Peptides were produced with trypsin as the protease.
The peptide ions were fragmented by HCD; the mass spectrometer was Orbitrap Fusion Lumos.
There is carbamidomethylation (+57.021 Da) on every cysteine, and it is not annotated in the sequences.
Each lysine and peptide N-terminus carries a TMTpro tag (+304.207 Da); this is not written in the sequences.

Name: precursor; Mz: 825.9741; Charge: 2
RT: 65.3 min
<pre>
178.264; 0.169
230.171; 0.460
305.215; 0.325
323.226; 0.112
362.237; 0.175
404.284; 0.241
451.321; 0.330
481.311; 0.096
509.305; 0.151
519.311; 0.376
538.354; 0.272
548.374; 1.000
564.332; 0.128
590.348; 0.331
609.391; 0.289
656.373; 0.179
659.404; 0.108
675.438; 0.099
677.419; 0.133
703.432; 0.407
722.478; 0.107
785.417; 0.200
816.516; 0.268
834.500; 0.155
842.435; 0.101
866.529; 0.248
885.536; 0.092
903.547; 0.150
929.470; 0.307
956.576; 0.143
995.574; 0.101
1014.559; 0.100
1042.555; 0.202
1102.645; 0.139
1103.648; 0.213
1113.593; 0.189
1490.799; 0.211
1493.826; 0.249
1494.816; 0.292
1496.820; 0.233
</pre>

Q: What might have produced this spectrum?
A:
* GFFEGSIASK (very strong, 99%)

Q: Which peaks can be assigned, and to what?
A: 451.321 y1 | 305.215 intact tag | 929.470 b6 | 609.391 y3 | 538.354 y2 | 866.529 y6 | 1042.555 b7 | 785.417 b4 | 1113.593 b8 | 656.373 b3 | 362.237 b1 | 509.305 b2 | 722.478 y4 | 995.574 y7 | 842.435 b5 | 1014.559 a7 | 481.311 a2
Looks chimeric with: VDALLSAQPK (2+), giving 519.311 b2 | 548.374 y2 | 590.348 b3 | 703.432 b4 | 816.516 b5 | 834.500 y5 | 903.547 b6 | 1102.645 b8